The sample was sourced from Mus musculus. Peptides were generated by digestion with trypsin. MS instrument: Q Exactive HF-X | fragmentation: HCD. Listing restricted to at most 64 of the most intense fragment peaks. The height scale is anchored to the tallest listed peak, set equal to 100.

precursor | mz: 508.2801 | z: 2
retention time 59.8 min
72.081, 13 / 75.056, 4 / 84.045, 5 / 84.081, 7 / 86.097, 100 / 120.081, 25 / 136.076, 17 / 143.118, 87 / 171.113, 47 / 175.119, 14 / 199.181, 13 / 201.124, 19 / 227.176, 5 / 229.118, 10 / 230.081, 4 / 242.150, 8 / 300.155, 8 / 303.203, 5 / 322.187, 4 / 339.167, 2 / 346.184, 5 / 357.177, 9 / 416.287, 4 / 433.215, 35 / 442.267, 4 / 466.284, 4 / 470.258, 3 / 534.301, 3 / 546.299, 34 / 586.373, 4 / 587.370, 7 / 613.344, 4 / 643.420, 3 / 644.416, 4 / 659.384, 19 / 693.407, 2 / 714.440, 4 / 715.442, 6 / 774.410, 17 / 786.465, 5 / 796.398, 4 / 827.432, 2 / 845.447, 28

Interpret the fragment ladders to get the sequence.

The precursor ion at m/z 508.2801 carries charge 2+, so its neutral mass is 1014.546 Da.

y ions: C-terminus first, starting mass water plus a proton (19.018):
y1 175.119: +156.101 = R
y3 346.184: +171.065 = tentatively G + N, order unknown
y4 433.215: +87.031 = S
y5 546.299: +113.084 = L/I
y6 659.384: +113.085 = L/I
y7 774.410: +115.026 = D
y8 845.447: +71.037 = A
End of the y ladder to MH+: 170.11 = tentatively A + V, or G + L/I, order unknown

b ions read from the N-terminal end; the starting point is a proton (1.007):
b2 171.113: +170.106 = tentatively A + V, or G + L/I, order unknown
b3 242.150: +71.037 = A
b4 357.177: +115.027 = D
b5 470.258: +113.081 = L/I

What the steps support is [170.106 Da]ADLLS[171.065 Da]R; they leave the rest open. I and L are not distinguished.

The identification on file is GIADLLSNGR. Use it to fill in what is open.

170.106 Da is GI, whose residues add up to 170.106.
171.065 Da is NG, whose residues add up to 171.064.
Calculated mass 1014.546 Da; observed 1014.546 Da.

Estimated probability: 99%
Marked peaks:
175.119 → y1
346.184 → y3
433.215 → y4
546.299 → y5
659.384 → y6
774.410 → y7
845.447 → y8
171.113 → b2
242.150 → b3
357.177 → b4
470.258 → b5
827.432 → y8-H2O
339.167 → b4-H2O
143.118 → a2
442.267 → a5
199.181 → internal LL-CO
201.124 → internal LS
227.176 → internal LL
229.118 → internal DL
300.155 → internal IAD
86.097 → immonium L/I